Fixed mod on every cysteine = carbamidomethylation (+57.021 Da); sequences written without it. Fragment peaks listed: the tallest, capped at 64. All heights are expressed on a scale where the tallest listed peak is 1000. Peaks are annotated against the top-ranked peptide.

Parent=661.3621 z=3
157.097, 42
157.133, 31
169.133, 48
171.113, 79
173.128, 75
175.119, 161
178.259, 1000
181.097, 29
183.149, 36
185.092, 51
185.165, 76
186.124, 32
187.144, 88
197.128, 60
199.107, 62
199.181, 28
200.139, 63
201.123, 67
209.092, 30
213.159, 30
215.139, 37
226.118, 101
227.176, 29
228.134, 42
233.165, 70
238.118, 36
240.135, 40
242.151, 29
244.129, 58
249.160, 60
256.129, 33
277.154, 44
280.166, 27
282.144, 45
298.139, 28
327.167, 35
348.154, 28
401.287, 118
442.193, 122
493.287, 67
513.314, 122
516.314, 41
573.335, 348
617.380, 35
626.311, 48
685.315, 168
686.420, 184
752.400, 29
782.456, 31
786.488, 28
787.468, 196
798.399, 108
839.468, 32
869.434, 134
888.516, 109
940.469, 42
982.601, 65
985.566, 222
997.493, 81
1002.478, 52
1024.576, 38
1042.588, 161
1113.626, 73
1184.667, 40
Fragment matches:
  175.119 y(1)+ +R
  401.287 y(3)+ +LL
  516.314 y(4)+ +D
  573.335 y(5)+ +G
  686.420 y(6)+ +L
  787.468 y(7)+ +T
  888.516 y(8)+ +T
  985.566 y(9)+ +P
  493.287 y(9)++
  1042.588 y(10)+ +G
  1113.626 y(11)+ +A
  1184.667 y(12)+ +A
  244.129 b(2)+ +DK
  685.315 b(7)+
  798.399 b(8)+ +I
  869.434 b(9)+ +A
  940.469 b(10)+ +A
  997.493 b(11)+ +G
  1024.576 y(10)-H2O+
  226.118 b(2)-H2O+
  171.113 internal LG
  181.097 internal PT-H2O
  187.144 internal TL-CO
  197.128 internal TL-H2O
  199.107 internal PT
  199.181 internal LL-CO
  215.139 internal TL
  227.176 internal LL
  238.118 internal GPT-H2O
  240.135 internal PAA
  256.129 internal GPT
  327.167 internal PAAS
  442.193 internal PAASD
Best match: DKPAASDIAAGPTTLGDLLR
Estimated confidence: 0.90
Alternative assignments: none close
Calculated monoisotopic mass: 1981.0480 Da
Error: +8.3 ppm
Intensity explained: 57%
Cleavages seen: 13 of 19

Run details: The peptides come from proteins digested with trypsin. Acquisition: HCD on Orbitrap Fusion Lumos.